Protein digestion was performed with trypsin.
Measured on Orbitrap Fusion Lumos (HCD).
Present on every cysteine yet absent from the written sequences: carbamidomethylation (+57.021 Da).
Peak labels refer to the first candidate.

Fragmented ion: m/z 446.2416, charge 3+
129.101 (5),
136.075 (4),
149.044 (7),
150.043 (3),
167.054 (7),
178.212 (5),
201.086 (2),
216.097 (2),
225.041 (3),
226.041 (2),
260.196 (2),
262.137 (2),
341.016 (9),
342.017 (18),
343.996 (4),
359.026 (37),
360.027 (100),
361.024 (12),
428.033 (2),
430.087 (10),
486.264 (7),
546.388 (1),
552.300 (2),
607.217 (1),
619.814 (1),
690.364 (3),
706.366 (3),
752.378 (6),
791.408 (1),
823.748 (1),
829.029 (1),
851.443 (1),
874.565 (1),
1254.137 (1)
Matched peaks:
260.196  y2
552.300  y4
752.378  y6
851.443  y7
486.264  b5
129.101  y1-H2O
136.075  imm. Y
Proposed sequence: KGTQAVAEEYLK 90%
Modifications: none; Elemental formula: C59H97N15O20; Error: -0.3 ppm; Intensity explained: 10%; Bonds covered: 4 of 11; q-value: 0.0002; Measured neutral mass: 1335.703 Da